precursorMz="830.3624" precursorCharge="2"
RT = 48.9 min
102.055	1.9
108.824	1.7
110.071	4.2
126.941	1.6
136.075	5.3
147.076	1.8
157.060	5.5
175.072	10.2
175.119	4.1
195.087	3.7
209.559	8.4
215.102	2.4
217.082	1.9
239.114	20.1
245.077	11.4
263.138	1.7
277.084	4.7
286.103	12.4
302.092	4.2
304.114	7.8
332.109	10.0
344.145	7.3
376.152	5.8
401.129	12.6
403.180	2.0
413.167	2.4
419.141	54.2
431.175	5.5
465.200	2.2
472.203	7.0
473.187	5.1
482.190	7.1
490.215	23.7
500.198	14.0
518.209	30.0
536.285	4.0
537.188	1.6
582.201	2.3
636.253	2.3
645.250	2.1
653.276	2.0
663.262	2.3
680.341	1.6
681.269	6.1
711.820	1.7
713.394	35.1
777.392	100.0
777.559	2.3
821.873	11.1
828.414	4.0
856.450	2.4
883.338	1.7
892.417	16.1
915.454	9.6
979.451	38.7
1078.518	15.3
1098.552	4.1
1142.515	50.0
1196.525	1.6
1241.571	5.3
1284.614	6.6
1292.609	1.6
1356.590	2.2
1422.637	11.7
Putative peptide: SSEDVYSDPGSTM[+15.9949]LR, probability 0.99
Modifications: oxidation on M13
Elemental formula: C67H106N18O29S
Calculated monoisotopic mass: 1658.7094 Da
Mass error: +0.5 ppm
Intensity explained: 79%
Precursor neutral mass: 1658.710 Da
Stretches of unproven order: G10-S11, T12-L14
Peaks accounted for:
102.055 Imm-E
136.075 Imm-Y
147.076 a2
157.060 b2-18
175.072 b2
175.119 y1
215.102 internal-DV
217.082 internal-SE
245.077 internal-ED
263.138 internal-VY
286.103 b3-18
304.114 b3
332.109 internal-SED
344.145 internal-EDV
401.129 b4-18
419.141 b4
431.175 internal-SEDV
465.200 internal-DVYS
490.215 a5
500.198 b5-18
518.209 b5
536.285 y4
653.276 a6
663.262 b6-18
680.341 y6
681.269 b6
713.394 y7-64
777.392 y7
883.338 b8
892.417 y8
915.454 y9-64
979.451 y9
1078.518 y10-64
1142.515 y10
1241.571 y11
1292.609 y12-64

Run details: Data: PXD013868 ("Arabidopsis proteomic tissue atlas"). organism=Arabidopsis thaliana. Conditions of this sample: strain: Columbia-0; genotype: wild type. The digesting enzyme was trypsin. Tandem mass spectra were obtained on Q Exactive HF by means of HCD fragmentation.